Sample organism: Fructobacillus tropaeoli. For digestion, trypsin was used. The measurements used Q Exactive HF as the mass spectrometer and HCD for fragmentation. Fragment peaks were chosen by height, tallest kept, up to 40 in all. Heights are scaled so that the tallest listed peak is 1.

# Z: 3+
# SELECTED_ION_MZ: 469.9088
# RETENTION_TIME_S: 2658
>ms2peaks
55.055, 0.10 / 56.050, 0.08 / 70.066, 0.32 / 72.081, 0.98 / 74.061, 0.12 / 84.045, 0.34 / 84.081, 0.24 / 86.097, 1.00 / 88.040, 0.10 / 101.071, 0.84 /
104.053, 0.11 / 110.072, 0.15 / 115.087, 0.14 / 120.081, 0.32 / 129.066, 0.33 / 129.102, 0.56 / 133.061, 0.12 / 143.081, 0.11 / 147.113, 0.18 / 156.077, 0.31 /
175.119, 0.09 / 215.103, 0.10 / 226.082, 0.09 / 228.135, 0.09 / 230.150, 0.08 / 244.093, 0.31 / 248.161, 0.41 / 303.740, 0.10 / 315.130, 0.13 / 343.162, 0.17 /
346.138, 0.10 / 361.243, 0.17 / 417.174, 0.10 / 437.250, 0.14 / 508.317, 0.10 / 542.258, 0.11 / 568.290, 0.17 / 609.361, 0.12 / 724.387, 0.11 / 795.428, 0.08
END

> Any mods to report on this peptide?
The answer is no.

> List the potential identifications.
#1 GAVDQAAADTFITK (confidence 0.99)

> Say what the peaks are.
86.10 (Imm-L/I) | 72.08 (Imm-V) | 101.07 (a2) | 129.10 (y1-H2O) | 248.16 (y2) | 84.05 (Imm-Q-NH3) | 129.07 (b2) | 120.08 (Imm-F) | 244.09 (int. DQ) | 84.08 (Imm-K-NH3) | 147.11 (y1) | 361.24 (y3) | 343.16 (b4) | 115.09 (int. AA-CO) | 315.13 (int. DQA) | 74.06 (y1++) | 609.36 (y5) | 724.39 (y6) | 542.26 (b6) | 143.08 (int. AA) | 508.32 (y4) | 215.10 (int. VD) | 88.04 (Imm-D) | 228.14 (b3) | 230.15 (y2-H2O) | 795.43 (y7)

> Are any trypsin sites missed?
No missed sites.

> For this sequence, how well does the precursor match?
The mass error is +0.3 ppm, as the calculated m/z is 469.9087.

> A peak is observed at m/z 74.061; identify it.
m/z 74.061: y1++, the last residue (K), charge 2+.

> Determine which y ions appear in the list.
y1, y2, y3, y4, y5, y6 and y7.